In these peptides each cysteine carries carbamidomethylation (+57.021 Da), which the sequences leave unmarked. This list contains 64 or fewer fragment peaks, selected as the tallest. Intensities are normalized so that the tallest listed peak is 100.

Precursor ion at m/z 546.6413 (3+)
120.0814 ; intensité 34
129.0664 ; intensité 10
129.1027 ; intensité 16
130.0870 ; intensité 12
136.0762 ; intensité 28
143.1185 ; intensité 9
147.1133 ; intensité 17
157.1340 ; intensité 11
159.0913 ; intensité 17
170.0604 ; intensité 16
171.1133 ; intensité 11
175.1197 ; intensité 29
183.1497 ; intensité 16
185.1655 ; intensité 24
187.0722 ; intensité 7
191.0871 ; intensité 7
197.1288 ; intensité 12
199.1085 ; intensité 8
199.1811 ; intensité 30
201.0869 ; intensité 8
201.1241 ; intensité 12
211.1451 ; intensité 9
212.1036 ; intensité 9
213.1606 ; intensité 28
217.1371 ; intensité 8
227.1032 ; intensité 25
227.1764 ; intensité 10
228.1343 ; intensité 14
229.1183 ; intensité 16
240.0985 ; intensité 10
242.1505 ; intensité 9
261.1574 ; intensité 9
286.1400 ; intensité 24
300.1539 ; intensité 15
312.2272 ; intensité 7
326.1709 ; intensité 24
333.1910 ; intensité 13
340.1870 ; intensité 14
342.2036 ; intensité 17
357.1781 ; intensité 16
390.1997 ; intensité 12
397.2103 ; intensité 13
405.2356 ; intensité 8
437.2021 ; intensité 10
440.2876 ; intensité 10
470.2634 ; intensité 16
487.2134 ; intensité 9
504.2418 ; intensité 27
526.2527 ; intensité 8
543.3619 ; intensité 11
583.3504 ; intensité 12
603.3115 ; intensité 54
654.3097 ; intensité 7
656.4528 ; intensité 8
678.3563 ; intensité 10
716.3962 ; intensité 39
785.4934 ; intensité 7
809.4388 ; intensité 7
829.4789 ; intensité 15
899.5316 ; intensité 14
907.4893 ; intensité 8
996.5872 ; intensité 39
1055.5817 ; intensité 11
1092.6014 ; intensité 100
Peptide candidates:
#1 LLDLGAPEIIVNNEK | 99%
PTMs: none | Precursor mass error: -0.9 ppm | Share of listed intensity explained: 34% | Bonds covered: 9 of 14 | Neutral mass: 1636.902 Da
Assigned peaks:
  129.1027 y1-H2O
  130.0870 y1-NH3
  147.1133 y1
  199.1811 a2
  227.1764 b2
  242.1505 internal LGA
  286.1400 internal DLG
  340.1870 internal PEI
  342.2036 b3
  357.1781 internal DLGA
  390.1997 y3
  440.2876 internal IIVN
  487.2134 y4-NH3
  504.2418 y4
  583.3504 b6
  603.3115 y5
  716.3962 y6
  809.4388 b8
  829.4789 y7
  1055.5817 y9

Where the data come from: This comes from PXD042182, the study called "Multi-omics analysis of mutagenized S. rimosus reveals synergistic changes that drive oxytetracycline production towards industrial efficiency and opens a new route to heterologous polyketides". Source species: Streptomyces rimosus subsp. rimosus. The digesting enzyme was trypsin. The spectra were recorded on Q Exactive HF. Note that fragments of known charge are reported as if singly charged.